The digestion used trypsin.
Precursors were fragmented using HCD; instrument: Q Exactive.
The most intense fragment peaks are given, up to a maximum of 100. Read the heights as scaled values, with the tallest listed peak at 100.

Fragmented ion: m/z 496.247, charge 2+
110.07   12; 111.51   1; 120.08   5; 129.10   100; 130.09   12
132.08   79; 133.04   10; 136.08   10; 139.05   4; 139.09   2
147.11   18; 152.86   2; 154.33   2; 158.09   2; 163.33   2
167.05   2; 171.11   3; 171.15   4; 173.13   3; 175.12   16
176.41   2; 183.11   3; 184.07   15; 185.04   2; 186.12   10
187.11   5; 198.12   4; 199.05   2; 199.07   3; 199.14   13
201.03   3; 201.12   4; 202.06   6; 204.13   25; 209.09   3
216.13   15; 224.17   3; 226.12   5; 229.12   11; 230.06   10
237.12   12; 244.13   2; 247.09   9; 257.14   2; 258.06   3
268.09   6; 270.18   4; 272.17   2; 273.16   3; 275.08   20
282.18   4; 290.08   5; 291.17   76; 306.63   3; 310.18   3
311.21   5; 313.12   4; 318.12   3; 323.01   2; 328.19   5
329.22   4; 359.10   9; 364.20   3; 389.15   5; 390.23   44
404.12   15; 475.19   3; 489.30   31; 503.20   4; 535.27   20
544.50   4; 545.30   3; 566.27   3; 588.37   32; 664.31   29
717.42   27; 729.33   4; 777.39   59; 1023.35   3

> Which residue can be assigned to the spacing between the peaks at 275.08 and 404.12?
The two peaks differ by 129.04; this matches glutamate (E), residue mass 129.04.

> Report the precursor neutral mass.
990.479 Da, found by subtracting 1.00728 from the m/z and multiplying the difference by 2.

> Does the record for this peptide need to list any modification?
Yes, modified as follows: carbamidomethylation on the N-terminus and carbamidomethylation on C2.

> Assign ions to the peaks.
y1-H2O at 129.10, y3 at 291.17, y4 at 390.23, y6 at 588.37, y5 at 489.30, y7 at 717.42, y2 at 204.13, b2 at 275.08, y1 at 147.11, b3 at 404.12, y1-NH3 at 130.09, immonium C(cam) at 133.04, y2-H2O at 186.12, a2 at 247.09, int EVV at 328.19, int C[Carbamidomethyl]EV at 389.15, int VSG-H2O at 226.12, y2-NH3 at 187.11, b4 at 503.20, a4 at 475.19, int EVV-H2O at 310.18, y3-H2O at 273.16, int VSG at 244.13

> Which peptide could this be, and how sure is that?
[Carbamidomethyl]-GC[Carbamidomethyl]EVVVSGK
ID confidence: good

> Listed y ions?
y1, y2, y3, y4, y5, y6 and y7.

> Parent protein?
Small ribosomal subunit protein uS3 (RPS3, P23396), residues 133 to 141.

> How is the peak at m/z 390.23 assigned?
m/z 390.23 is y4: the last 4 residues (VSGK), charge 1+.

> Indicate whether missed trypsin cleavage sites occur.
None present.